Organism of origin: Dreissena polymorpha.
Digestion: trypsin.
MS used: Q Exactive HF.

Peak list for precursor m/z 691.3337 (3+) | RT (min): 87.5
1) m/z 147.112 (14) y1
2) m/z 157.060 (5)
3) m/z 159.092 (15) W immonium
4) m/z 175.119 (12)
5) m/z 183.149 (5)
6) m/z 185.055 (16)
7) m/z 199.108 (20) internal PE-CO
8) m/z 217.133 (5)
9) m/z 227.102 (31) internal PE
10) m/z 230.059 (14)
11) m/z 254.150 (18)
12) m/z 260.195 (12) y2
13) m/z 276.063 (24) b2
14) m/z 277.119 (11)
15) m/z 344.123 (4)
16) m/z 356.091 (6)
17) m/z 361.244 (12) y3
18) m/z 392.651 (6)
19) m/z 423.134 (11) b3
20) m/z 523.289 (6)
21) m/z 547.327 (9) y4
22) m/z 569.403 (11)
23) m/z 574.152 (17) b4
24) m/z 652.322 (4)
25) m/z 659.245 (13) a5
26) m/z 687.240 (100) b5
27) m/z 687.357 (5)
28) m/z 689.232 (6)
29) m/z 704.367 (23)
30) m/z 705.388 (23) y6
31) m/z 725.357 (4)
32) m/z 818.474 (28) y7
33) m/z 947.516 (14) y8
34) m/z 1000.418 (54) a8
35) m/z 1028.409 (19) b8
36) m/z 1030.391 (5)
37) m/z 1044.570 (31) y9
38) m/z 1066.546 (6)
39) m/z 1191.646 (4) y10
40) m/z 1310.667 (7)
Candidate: C(cam)DFELPPFPEIGTWTIK + a sodium ion in place of a proton (+21.982 Da) (site open) (90%)
Organism: Dreissena polymorpha